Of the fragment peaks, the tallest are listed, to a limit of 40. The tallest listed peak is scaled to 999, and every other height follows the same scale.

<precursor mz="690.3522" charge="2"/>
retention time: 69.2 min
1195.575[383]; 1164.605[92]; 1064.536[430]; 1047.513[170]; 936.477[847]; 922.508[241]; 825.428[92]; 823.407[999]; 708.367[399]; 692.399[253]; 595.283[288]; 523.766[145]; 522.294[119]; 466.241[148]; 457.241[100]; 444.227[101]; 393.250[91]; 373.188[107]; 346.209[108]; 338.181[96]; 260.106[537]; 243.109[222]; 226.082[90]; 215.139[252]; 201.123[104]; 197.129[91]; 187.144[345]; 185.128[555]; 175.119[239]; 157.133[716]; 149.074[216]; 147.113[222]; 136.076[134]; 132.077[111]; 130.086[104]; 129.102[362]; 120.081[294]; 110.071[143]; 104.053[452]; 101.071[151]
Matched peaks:
ion	m/z
y1	175.12
y2	338.18
y3	466.24
y4	595.28
y5	708.37
y7	936.48
y8	1064.54
y9	1195.58
b2	185.13
b4	444.23
y8-NH3	1047.51
y8-H2O^2+	523.77
a2	157.13
internal MQ	260.11
internal IMQ	373.19
imm(Q)	101.07
imm(M)	104.05
imm(Y)	136.08
Possible sequences:
#1 AIMQLDIEQYR [99%]
Mods: none
Chemical formula: C60H98N16O19S
Intensity explained: 56%
Bonds covered: 8 of 10
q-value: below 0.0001
Source protein: Glycerol-3-phosphate dehydrogenase (100113822, A0A7M7QC69)
Residues whose order the peaks leave open: A1-I2, L5-D6

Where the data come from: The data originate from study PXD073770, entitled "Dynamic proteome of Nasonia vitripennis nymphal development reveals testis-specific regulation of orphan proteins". Material from Nasonia vitripennis was analysed. Protein cleavage by trypsin. Spectra from Q Exactive HF.